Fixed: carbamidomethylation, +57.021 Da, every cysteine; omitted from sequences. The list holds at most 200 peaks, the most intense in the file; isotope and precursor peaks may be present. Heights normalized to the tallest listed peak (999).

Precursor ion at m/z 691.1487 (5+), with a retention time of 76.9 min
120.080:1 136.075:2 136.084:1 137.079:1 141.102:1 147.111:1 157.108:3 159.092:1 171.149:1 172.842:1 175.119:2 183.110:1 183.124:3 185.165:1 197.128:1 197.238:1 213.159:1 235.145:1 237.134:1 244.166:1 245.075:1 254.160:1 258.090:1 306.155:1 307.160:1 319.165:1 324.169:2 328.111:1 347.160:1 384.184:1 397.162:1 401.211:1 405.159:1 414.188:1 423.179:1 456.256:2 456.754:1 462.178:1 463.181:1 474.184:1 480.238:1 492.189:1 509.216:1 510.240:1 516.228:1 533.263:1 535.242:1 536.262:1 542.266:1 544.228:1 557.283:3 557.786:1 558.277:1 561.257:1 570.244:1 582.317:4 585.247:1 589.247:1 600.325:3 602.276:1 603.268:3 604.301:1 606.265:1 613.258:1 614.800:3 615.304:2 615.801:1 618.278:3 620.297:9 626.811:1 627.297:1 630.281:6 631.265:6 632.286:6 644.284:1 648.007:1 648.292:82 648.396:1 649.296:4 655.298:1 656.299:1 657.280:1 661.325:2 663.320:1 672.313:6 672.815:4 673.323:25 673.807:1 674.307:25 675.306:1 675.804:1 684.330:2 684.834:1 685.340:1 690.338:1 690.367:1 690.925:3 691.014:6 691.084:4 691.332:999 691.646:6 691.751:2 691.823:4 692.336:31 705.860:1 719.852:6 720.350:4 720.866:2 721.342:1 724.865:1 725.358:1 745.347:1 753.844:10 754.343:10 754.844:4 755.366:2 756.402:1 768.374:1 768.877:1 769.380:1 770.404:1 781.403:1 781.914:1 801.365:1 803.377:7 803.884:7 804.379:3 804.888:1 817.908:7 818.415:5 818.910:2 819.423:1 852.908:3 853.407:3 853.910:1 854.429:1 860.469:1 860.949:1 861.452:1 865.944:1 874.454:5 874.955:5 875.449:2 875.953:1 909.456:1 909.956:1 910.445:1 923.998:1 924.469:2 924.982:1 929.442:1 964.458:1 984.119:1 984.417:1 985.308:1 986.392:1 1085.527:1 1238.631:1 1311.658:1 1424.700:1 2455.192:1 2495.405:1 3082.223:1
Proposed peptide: SVHWYQQK(fo)PGQAPVLVVYDDSDRPSGIPER 0.45
Ions assigned: 175.12 -> y1; 401.21 -> y3; 456.26 -> y8^2+; 557.28 -> y10^2+; 614.80 -> y11^2+; 672.31 -> y12^2+; 753.84 -> y13^2+; 803.38 -> y14^2+; 852.91 -> y15^2+; 909.46 -> y16^2+; 324.17 -> b3; 510.24 -> b4; 673.32 -> b5; 801.37 -> b6; 929.44 -> b7; 1085.53 -> b8; 620.30 -> b10^2+; 684.33 -> b11^2+; 719.85 -> b12^2+; 480.24 -> b12^3+; 768.37 -> b13^2+; 817.91 -> b14^2+; 874.45 -> b15^2+; 924.00 -> b16^2+; 157.11 -> y1-18; 384.18 -> y3-17; 663.32 -> y12-18^2+; 306.16 -> b3-18; 655.30 -> b5-18; 865.94 -> b15-17^2+; 606.27 -> int WYQQ; 136.08 -> immonium Y; 159.09 -> immonium W; 137.08 -> immonium Y M+1; 456.75 -> y8^2+ M+1; 557.79 -> y10^2+ M+1; 615.30 -> y11^2+ M+1; 615.80 -> y11^2+ M+2; 672.82 -> y12^2+ M+1; 684.83 -> b11^2+ M+1; 685.34 -> b11^2+ M+2; 720.35 -> b12^2+ M+1; 754.34 -> y13^2+ M+1; 754.84 -> y13^2+ M+2; 768.88 -> b13^2+ M+1; 769.38 -> b13^2+ M+2; 803.88 -> y14^2+ M+1; 804.38 -> y14^2+ M+2; 804.89 -> y14^2+ M+3; 818.42 -> b14^2+ M+1; 818.91 -> b14^2+ M+2; 853.41 -> y15^2+ M+1; 853.91 -> y15^2+ M+2; 874.96 -> b15^2+ M+1; 875.45 -> b15^2+ M+2; 875.95 -> b15^2+ M+3; 909.96 -> y16^2+ M+1

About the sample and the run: The sample comes from Homo sapiens. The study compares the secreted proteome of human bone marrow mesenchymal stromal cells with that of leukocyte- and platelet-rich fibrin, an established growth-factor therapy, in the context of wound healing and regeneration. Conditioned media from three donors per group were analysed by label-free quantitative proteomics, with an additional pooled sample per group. Experimental condition: material: L-PRF conditioned medium; extract: conditioned medium, 3 kDa ultrafiltration. Enzymatic digestion was performed using trypsin. Spectra from LTQ Orbitrap Elite, fragmentation method HCD.